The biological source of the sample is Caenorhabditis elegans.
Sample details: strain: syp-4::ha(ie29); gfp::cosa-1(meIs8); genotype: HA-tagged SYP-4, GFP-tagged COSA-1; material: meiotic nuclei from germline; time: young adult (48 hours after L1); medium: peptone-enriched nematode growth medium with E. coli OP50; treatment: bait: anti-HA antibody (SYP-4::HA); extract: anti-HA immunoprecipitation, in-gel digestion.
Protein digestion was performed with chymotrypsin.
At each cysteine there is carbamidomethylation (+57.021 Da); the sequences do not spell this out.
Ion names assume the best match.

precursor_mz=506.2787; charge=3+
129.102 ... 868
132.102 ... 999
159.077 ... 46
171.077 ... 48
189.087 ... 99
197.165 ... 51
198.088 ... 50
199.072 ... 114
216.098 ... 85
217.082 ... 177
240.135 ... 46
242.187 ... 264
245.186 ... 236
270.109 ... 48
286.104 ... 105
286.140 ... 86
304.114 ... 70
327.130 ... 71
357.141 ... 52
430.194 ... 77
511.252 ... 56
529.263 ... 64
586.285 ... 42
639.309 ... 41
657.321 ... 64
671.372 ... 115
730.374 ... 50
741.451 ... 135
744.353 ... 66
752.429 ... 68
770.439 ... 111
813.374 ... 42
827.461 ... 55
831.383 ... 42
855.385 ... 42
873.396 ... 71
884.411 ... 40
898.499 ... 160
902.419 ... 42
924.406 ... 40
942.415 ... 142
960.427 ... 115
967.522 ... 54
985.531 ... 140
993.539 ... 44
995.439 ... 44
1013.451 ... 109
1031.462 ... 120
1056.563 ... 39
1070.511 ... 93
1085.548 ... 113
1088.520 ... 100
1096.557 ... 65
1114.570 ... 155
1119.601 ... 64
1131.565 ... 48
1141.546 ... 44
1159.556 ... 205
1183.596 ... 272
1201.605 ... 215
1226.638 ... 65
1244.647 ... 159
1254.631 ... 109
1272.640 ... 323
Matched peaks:
* 132.10 = y1 +L
* 245.19 = y2 +L
* 242.19 = b2 +IK
* 671.37 = b6
* 770.44 = b7 +V
* 827.46 = b8 +G
* 898.50 = b9 +A
* 985.53 = b10 +S
* 1114.57 = b11 +E
* 1201.61 = b12 +S
* 1272.64 = b13 +A
* 752.43 = b7-H2O
* 967.52 = b10-H2O
* 1096.56 = b11-H2O
* 1183.60 = b12-H2O
* 1254.63 = b13-H2O
* 1244.65 = a13
* 159.08 = internal-AS
* 189.09 = internal-SE-CO
* 198.09 = internal-GAS-H2O
* 199.07 = internal-SE-H2O
* 216.10 = internal-GAS
* 217.08 = internal-SE
* 286.10 = internal-SES-H2O
* 304.11 = internal-SES
* 430.19 = internal-KEGD
Hits:
#1 IKEGDKVGASESALL (very strong, 98%)
Modified residues: none
Backbone bonds with an ion: 10 of 14
Protein match: Large ribosomal subunit protein uL10 (rplp-0, Q93572)
Position in protein: 161-175
Measured neutral mass: 1515.814 Da